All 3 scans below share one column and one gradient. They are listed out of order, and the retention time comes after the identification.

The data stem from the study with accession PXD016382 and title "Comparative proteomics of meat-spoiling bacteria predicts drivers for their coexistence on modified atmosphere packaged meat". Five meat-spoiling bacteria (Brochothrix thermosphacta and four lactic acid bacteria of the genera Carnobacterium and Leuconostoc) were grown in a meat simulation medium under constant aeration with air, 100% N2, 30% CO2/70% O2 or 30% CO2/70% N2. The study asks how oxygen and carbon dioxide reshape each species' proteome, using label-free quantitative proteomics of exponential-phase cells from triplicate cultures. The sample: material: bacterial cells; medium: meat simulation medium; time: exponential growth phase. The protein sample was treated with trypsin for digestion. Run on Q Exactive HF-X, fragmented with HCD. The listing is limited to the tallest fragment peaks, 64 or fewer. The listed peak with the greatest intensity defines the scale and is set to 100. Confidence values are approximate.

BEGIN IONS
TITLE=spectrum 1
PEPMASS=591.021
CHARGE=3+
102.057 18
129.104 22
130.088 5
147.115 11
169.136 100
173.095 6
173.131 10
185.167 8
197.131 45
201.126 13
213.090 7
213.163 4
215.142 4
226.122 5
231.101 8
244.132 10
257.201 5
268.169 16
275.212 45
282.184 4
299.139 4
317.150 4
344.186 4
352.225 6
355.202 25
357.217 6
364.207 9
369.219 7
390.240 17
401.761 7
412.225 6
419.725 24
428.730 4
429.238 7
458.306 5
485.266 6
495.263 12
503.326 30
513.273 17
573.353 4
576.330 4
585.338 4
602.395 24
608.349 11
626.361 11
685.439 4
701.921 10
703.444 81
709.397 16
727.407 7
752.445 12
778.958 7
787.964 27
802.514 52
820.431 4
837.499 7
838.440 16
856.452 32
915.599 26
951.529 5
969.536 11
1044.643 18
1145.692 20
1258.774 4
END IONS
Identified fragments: y1 +K (147.115), y2 +K (275.212), y3 +D (390.240), y4 +L (503.326), y5 +V (602.395), y6 +T (703.444), y6^2 (352.225), y7 +V (802.514), y7^2 (401.761), y8 +L (915.599), y8^2 (458.306), y9 +E (1044.643), y10 +T (1145.692), y10^2 (573.353), y11 +L (1258.774), y13^2 +GS (701.921), y14^2 +T (752.445), y15^2 +A (787.964), y16^2 +V (837.499), b2 +PV (197.131), b3 +A (268.169), b4 +T (369.219), b6 +GS (513.273), b7 +L (626.361), b8 +T (727.407), b9 +E (856.452), b10 +L (969.536), y1-18 (129.104), y1-17 (130.088), y2-18 (257.201), y6-18 (685.439), y15-18^2 (778.958), b6-18 (495.263), b7-18 (608.349), b8-18 (709.397), b9-18 (838.440), b10-18 (951.529), a2 (169.136), internal AT (173.095), internal SL-28 (173.131), internal LV-28 (185.167), internal SL (201.126), internal TE-18 (213.090), internal LV (213.163), internal LT (215.142), internal TE (231.101), internal DK (244.132), internal ATGS (317.150), internal LTE (344.186), internal LDK (357.217), internal TVLD (429.238), E immonium (102.057)
Call: PVATGSLTELVTVLDKK - 99%
Eluted at 60.0 min

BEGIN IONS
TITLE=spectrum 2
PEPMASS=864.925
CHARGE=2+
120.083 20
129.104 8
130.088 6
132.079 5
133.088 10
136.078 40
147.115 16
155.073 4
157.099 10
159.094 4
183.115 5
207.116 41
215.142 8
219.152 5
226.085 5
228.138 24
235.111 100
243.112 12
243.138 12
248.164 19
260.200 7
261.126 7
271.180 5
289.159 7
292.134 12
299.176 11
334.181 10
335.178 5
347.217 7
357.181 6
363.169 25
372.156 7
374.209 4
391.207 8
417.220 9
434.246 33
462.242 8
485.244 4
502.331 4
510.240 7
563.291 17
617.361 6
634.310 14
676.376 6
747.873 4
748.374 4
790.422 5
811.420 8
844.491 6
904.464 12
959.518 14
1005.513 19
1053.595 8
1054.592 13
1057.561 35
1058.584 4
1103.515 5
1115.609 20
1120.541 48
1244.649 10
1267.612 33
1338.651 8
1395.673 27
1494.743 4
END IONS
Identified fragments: y1 +K (147.115), y2 +T (248.164), y3 +W (434.246), y4 +E (563.291), y5 +L (676.376), y6 +N (790.422), y7 +N (904.464), y8 +T (1005.513), y9 +N(deam) (1120.541), y10 +F (1267.612), y10^2 (634.310), y11 +A (1338.651), y12 +G (1395.673), y13 +V (1494.743), y13^2 (747.873), b2 +YA (235.111), b3 +V (334.181), b4 +G (391.207), b5 +A (462.242), y1-18 (129.104), y1-17 (130.088), y3-17 (417.220), y9-17 (1103.515), a2 (207.116), internal VG (157.099), internal LE-28 (215.142), internal NL (228.138), internal LE (243.138), internal AVGA (299.176), internal NLE (357.181), F immonium (120.083), Y immonium (136.078), W immonium (159.094), y13^2 M+1 (748.374)
Call: YAVGAFN(deam)TNNLEWTK - 98%
Eluted at 52.5 min

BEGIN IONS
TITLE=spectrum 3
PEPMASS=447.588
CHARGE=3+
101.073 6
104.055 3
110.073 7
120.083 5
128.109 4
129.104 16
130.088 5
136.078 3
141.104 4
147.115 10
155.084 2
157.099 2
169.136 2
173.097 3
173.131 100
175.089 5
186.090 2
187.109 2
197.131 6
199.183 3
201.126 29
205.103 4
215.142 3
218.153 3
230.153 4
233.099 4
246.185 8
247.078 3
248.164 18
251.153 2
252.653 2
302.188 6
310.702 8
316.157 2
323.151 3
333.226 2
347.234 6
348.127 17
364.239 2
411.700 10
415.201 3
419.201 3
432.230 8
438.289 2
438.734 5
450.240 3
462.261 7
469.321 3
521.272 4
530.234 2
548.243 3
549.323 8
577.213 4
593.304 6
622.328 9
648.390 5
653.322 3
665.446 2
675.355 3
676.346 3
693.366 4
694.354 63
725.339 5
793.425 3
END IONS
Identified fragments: y1 +K (147.115), y2 +T (248.164), y3 +W(ox) (450.240), y5 +TA (622.328), y6 +A (693.366), b3 +LLH (364.239), b5 +GQ (549.323), b6 +V (648.390), y1-18 (129.104), y1-17 (130.088), y2-18 (230.153), y3-18 (432.230), y6-18 (675.355), y6-17 (676.346), a2 (199.183), Q immonium (101.073), H immonium (110.073)
Call: LLHGQVATAW(ox)TK - 90%
Eluted at 33.7 min